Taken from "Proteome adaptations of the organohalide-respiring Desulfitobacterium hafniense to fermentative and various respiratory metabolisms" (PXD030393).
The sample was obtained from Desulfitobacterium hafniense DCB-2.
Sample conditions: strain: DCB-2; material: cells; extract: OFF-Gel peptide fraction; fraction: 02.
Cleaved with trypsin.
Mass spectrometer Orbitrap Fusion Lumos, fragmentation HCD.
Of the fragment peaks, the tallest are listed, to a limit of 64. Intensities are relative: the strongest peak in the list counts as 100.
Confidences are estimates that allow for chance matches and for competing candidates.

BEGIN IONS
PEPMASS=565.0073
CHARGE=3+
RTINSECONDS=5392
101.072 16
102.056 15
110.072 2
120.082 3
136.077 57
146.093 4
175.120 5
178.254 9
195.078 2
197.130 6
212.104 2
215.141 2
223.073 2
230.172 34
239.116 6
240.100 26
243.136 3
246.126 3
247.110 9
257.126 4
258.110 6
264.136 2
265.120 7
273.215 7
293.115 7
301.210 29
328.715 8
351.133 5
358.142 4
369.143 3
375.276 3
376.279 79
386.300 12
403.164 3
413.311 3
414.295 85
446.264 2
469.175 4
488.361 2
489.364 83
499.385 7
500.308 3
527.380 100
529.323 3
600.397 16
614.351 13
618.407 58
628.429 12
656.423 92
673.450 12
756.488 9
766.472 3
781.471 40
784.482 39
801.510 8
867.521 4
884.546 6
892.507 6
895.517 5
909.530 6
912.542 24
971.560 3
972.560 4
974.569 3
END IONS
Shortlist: {"(+229.16)-AILEQQYELK(+229.16)": "firm"}
Share of listed intensity explained: 86%; Cleavages seen: 9 of 9; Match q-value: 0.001; Protein: non-specific serine/threonine protein kinase (Dhaf_3844, B8FS72)
Peak annotations:
- 101.072: imm. Q
- 102.056: imm. E
- 136.077: imm. Y
- 215.141: LE-CO internal
- 230.172: cleaved tag
- 240.100: EQ-H2O internal
- 243.136: LE internal
- 257.126: QQ internal
- 258.110: EQ internal
- 265.120: YE-CO internal
- 273.215: a1+
- 293.115: YE internal
- 301.210: b1+
- 376.279: y1+
- 386.300: a2+
- 414.295: b2+
- 446.264: y5-H2O++
- 489.364: y2+
- 499.385: a3+
- 527.380: b3+
- 600.397: y3-H2O+
- 618.407: y3+
- 628.429: a4+
- 656.423: b4+
- 756.488: a5+
- 766.472: b5-H2O+
- 781.471: y4+
- 784.482: b5+
- 884.546: a6+
- 892.507: y5-NH3+
- 895.517: b6-NH3+
- 909.530: y5+
- 912.542: b6+